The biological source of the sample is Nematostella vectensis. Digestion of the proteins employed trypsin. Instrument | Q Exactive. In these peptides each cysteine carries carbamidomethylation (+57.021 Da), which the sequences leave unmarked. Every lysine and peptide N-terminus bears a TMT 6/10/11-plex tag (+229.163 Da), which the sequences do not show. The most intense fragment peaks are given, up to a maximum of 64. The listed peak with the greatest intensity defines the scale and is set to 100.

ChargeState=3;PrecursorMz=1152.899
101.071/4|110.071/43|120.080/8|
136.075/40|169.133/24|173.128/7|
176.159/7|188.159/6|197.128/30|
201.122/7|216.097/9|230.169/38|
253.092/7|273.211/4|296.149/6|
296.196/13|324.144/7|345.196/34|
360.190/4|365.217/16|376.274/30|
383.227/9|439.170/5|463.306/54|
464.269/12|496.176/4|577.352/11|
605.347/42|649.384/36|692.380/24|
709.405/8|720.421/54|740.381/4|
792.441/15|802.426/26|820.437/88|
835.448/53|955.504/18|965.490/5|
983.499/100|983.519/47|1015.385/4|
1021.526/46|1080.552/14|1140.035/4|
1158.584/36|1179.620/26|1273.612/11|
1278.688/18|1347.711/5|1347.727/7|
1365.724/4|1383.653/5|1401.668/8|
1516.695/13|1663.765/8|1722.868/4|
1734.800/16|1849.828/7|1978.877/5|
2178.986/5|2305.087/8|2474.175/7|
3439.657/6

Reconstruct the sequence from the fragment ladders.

Precursor m/z 1152.899, charge 3+, neutral mass 3455.675 Da.

Reading from the C-terminal end, the y series starts at water plus a proton (19.018):
y1 376.274: +357.256 = K(+229.16)
y2 463.306: +87.032 = S
y3 649.384: +186.078 = W
y4 720.421: +71.037 = A
y5 835.448: +115.027 = D
y6 1021.526: +186.078 = W
y7 1158.584: +137.058 = H
y8 1273.612: +115.028 = D
y9 1401.668: +128.056 = Q
y10 1516.695: +115.027 = D
y11 1663.765: +147.070 = F
y12 1734.800: +71.035 = A
y13 1849.828: +115.028 = D
y14 1978.877: +129.049 = E
y16 2178.986: +200.109 = a gap that fits L/I + S, or T + V (order open)
y? 2474.175: +295.189 = an unassigned stretch
Last y ion to whole peptide (MH+): 982.51 = an unassigned stretch

The b ladder begins at 1.007 (a proton) and is read from the N-terminus:
b1 345.196: +344.189 = D with the terminal +229.16
b3 605.347: +260.151 = a gap that fits F + L/I (order open)
b4 692.380: +87.033 = S
b5 820.437: +128.057 = Q
b6 983.499: +163.062 = Y
b7 1080.552: +97.053 = P
b8 1179.620: +99.068 = V
b9 1278.688: +99.068 = V
b10 1365.724: +87.036 = S
b? 1722.868: +357.144 = an unassigned stretch

The complement of y 1978.877 lies 113.09 from b 1365.724: L/I

Combined: D[260.151]SQYPVVSLEDAFDQDHWDAWSK. These steps give only the mass of each gap. I and L are not distinguished.

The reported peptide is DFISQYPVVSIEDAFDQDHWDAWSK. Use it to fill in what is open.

260.151: FI, 260.152 by calculation
The peptide's calculated mass is 3455.672 Da.

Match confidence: almost certain, 99%
Peak identities: 376.274 y1, 463.306 y2, 649.384 y3, 720.421 y4, 835.448 y5, 1021.526 y6, 1158.584 y7, 1273.612 y8, 1401.668 y9, 1516.695 y10, 1663.765 y11, 1734.800 y12, 1849.828 y13, 1978.877 y14, 2178.986 y16, 2474.175 y19, 345.196 b1, 605.347 b3, 692.380 b4, 820.437 b5, 983.499 b6, 1080.552 b7, 1179.620 b8, 1278.688 b9, 1365.724 b10, 1722.868 b13, 1383.653 y9-H2O, 802.426 b5-H2O, 965.490 b6-H2O, 1347.711 b10-H2O, 464.269 a2, 577.352 a3, 792.441 a5, 955.504 a6, 169.133 int PV-CO, 173.128 int IS-CO, 197.128 int PV, 201.122 int IS, 216.097 int SQ, 253.092 int DH, 296.149 int HW-CO, 296.196 int PVV, 324.144 int HW, 360.190 int YPV, 383.227 int PVVS, 439.170 int DHW, 496.176 int DQDH, 101.071 immonium Q, 110.071 immonium H, 120.080 immonium F, 136.075 immonium Y, 230.169 cleaved tag